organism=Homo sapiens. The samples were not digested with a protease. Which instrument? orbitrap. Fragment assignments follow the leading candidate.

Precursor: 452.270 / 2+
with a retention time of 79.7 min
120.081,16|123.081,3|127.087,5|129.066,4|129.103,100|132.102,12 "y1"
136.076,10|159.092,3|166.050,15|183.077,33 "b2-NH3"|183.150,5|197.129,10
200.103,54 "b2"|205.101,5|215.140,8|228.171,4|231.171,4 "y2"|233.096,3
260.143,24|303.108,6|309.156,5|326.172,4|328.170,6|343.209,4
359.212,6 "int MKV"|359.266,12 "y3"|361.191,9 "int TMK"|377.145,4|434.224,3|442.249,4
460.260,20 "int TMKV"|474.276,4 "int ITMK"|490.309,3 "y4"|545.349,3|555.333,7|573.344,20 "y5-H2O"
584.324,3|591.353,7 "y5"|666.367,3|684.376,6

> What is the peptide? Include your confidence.
AQITMKVI (prob. 99%)

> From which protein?
Ribonucleoside-diphosphate reductase large subunit (RRM1, P23921), residues 37 to 44.